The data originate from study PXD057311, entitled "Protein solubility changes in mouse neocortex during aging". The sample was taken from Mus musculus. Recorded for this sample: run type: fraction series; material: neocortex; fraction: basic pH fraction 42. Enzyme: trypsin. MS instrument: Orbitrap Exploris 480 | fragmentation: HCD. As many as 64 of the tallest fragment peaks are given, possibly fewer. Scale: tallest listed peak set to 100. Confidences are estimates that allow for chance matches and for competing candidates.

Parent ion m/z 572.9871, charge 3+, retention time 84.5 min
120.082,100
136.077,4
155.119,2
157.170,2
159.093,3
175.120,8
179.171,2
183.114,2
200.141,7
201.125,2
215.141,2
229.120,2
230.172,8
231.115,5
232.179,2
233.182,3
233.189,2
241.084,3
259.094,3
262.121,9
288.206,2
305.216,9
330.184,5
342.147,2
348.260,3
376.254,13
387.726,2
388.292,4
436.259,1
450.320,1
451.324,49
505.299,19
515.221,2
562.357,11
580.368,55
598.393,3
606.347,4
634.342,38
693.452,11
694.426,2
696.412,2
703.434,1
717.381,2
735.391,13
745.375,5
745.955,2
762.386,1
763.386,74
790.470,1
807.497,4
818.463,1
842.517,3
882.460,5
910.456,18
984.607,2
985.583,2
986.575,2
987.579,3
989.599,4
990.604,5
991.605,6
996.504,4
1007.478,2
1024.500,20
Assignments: 451.324 = y(1) | 580.368 = y(2) | 693.452 = y(3) | 807.497 = y(4) | 376.254 = b(1) | 505.299 = b(2) | 634.342 = b(3) | 763.386 = b(4) | 910.456 = b(5) | 1024.500 = b(6) | 562.357 = y(2)-H2O | 790.470 = y(4)-NH3 | 745.375 = b(4)-H2O | 1007.478 = b(6)-NH3 | 348.260 = a(1) | 606.347 = a(3) | 735.391 = a(4) | 882.460 = a(5) | 996.504 = a(6) | 241.084 = internal-EE-H2O | 259.094 = internal-EE | 262.121 = internal-FN | 120.082 = immonium F | 305.216 = intact tag
Best match: [TMTpro]-AEEEFNIEK[TMTpro] (confidence 0.99)
Modified residues: a TMTpro tag on the N-terminus and a TMTpro tag on K9
Chemical formula: C64[13C]14H123N13[15N]4O25
Calculated mass: 1715.9227 Da
Error: +9.7 ppm
Backbone bonds with an ion: 8 of 8
Observed mass: 1715.939 Da
Residues the ladder does not order: none